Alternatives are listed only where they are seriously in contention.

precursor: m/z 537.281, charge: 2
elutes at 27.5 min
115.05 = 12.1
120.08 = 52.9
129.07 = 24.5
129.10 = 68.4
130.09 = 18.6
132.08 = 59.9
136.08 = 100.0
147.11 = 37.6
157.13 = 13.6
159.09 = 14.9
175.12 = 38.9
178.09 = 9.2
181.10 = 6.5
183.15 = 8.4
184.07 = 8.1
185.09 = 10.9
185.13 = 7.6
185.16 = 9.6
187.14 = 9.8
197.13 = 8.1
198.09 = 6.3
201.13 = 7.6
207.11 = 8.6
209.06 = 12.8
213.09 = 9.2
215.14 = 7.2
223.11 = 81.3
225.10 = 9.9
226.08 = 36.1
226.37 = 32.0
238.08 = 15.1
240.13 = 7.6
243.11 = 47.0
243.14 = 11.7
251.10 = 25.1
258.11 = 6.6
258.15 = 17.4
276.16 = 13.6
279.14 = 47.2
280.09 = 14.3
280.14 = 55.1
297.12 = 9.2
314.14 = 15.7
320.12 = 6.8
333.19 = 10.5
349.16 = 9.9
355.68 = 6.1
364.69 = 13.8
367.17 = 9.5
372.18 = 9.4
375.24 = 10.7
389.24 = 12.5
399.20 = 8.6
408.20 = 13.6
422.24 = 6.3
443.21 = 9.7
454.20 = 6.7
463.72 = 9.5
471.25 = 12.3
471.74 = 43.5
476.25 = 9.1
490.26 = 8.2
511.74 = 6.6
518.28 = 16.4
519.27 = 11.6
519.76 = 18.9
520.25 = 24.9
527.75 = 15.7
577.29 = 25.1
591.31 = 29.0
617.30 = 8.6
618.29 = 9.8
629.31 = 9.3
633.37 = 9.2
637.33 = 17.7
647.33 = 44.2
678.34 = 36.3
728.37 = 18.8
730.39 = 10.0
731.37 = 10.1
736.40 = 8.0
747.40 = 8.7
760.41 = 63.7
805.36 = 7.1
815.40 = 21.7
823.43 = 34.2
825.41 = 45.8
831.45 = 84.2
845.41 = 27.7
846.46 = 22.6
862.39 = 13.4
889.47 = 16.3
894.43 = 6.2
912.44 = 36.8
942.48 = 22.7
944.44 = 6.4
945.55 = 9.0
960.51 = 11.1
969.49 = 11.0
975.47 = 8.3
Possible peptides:
1. NQAIEELEK [probable]
Explained intensity: 30%
Bond coverage: 7 of 8
Protein: Serine/threonine-protein kinase 26 (STK26, Q9P289)
Location: 375-383
Residues the ladder does not order: N1-Q2
Ions assigned: 129.10 = y1-H2O | 130.09 = y1-NH3 | 147.11 = y1 | 225.10 = b2-H2O | 226.08 = b2-NH3 | 243.11 = b2 | 258.15 = y2-H2O | 276.16 = y2 | 297.12 = b3-NH3 | 314.14 = b3 | 372.18 = internal IEE | 389.24 = y3 | 443.21 = internal AIEE | 471.25 = y8-H2O++ | 471.74 = y8-NH3++ | 518.28 = y4 | 629.31 = y5-H2O | 647.33 = y5 | 760.41 = y6 | 831.45 = y7 | 942.48 = y8-NH3

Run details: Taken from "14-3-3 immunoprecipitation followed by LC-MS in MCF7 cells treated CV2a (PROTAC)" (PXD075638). Organism(s): Homo sapiens. The study tests whether a molecular glue-based PROTAC (CV2a), linking a 14-3-3/ERα stabilizer to a VHL ligand, stabilizes the 14-3-3/ERα complex in cells. MCF7 cells were treated with vehicle (DMSO) or 10 µM CV2a for 6 or 24 h, and endogenous 14-3-3 was immunoprecipitated and its interactors were profiled by label-free LC-MS/MS. Proteolysis: trypsin. Instrument used: Orbitrap Exploris 480. Fragmentation used: HCD.